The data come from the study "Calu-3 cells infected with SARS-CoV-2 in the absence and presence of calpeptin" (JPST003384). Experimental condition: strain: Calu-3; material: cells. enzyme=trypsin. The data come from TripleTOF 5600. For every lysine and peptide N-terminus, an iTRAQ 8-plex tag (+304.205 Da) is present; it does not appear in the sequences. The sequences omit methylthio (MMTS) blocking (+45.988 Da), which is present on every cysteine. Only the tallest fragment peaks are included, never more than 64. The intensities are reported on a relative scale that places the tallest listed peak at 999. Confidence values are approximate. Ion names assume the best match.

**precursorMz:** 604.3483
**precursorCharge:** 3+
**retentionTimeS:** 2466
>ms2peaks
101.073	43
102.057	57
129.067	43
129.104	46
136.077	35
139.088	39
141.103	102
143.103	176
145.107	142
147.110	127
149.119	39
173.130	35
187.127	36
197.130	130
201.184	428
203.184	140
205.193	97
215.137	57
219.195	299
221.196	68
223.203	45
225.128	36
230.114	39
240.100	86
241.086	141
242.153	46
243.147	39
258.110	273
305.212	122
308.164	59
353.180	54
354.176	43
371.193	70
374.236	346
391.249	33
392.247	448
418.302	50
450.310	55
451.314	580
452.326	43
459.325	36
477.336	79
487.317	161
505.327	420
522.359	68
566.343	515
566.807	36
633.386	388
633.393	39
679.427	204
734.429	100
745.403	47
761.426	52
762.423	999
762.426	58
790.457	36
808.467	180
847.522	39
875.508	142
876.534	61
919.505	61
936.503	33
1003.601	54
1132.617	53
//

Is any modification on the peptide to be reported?
Nope.

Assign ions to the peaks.
451.31 [y1 +K] | 566.34 [y2 +D] | 679.43 [y3 +L] | 808.47 [y4 +E] | 392.25 [b1 +S] | 505.33 [b2 +I] | 633.39 [b3 +Q] | 762.43 [b4 +E] | 875.51 [b5 +I] | 1132.62 [b7 +QE] | 790.46 [y4-H2O] | 919.51 [y5-NH3] | 487.32 [b2-H2O] | 745.40 [b4-NH3] | 477.34 [a2] | 734.43 [a4] | 353.18 [internal IQE-H2O] | 371.19 [internal IQE] | 305.21 [intact tag]

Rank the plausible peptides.
SIQEIQELDK
Confidence: 99%

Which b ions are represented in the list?
b1, b2, b3, b4, b5 and b7.